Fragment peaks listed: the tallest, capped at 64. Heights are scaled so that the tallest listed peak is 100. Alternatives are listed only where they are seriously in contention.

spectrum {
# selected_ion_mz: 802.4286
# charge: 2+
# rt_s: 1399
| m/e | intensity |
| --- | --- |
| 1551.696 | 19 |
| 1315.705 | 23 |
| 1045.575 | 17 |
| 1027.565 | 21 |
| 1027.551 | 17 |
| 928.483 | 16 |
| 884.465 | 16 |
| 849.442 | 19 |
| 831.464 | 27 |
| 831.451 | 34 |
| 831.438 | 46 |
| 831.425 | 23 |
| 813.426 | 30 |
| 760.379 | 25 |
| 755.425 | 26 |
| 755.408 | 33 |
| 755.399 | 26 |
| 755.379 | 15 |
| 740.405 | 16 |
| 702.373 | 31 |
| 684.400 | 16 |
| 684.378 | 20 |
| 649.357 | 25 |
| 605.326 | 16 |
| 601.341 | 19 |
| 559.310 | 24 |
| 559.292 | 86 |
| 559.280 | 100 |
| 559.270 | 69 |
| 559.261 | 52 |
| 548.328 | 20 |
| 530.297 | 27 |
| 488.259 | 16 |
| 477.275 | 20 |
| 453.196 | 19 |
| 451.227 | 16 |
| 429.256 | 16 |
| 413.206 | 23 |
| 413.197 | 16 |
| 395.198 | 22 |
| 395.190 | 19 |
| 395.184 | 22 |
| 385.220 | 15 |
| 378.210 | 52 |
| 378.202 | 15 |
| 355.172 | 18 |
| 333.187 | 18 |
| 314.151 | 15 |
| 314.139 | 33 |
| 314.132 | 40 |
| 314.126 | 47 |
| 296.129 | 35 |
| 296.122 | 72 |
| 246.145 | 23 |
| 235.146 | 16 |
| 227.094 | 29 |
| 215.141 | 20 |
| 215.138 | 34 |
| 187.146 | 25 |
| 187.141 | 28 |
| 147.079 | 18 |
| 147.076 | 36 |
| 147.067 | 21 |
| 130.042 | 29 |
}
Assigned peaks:
ion	m/z
y5+	559.27
y1+	147.08
int PES-H2O	296.13
b2+	215.14
int PES	314.14
b7-H2O+	702.37
b5-H2O+	530.30
y7+	755.40
a2+	187.15
b8-H2O+	831.43
y2+	246.15
int VPES	413.21
b4+	477.28
b5+	548.33
b6-H2O+	601.34
b8+	849.44
y3+	333.19
b10+	1045.58
b10-H2O+	1027.55
b9-H2O+	928.48
y8+	884.47
b3+	378.20
Suggested sequence: TIYVAATEPVPESVQ
Reliability: 0.99
Other candidates: none in contention
Modifications: none
Theoretical neutral mass: 1602.8141 Da
Error: +17.8 ppm
Backbone bonds with an ion: 10 of 14
Neutral mass: 1602.843 Da

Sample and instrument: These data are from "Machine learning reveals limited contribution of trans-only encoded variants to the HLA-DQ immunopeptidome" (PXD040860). Organism of origin: Homo sapiens. The spectra come from peptides that were not subjected to protease digestion. Acquisition instrument: TripleTOF 5600.